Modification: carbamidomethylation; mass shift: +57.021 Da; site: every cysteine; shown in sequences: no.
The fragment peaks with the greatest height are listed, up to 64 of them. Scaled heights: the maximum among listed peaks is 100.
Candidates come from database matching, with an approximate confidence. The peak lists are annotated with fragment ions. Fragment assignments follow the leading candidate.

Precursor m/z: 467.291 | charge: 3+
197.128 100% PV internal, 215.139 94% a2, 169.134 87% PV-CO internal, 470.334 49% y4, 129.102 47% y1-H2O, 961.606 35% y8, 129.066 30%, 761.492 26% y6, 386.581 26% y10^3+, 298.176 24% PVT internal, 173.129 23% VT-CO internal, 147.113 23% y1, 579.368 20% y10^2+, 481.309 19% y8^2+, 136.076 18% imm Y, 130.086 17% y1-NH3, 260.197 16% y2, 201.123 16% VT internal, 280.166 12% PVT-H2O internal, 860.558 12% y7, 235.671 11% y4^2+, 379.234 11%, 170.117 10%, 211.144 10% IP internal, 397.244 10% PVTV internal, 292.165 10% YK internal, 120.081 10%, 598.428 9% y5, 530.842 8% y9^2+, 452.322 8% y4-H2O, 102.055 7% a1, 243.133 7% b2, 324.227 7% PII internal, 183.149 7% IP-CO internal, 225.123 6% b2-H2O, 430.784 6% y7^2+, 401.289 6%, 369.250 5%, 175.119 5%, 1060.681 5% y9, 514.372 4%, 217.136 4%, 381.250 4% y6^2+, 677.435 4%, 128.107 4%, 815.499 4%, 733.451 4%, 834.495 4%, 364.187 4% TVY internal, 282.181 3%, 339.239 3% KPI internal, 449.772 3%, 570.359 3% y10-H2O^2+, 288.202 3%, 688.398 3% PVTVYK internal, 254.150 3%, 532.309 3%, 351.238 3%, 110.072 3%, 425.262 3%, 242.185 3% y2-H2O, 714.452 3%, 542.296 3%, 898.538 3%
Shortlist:
1) EIPVTVYKPIIK	99%
Modifications: none
Elemental formula: C68H114N14O17
Calculated monoisotopic mass: 1398.8486 Da
Explained intensity: 85%
Bonds covered: 9 of 11
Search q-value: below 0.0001
Source protein: Isoform 2 of Periostin (POSTN, Q15063-2)
Residues the ladder does not order: E1-I2, P9-I10

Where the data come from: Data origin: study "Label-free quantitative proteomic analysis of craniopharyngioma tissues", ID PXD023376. The sample was obtained from Homo sapiens. The enzyme used for digestion was trypsin. Precursors were fragmented using HCD; instrument: Q Exactive Plus.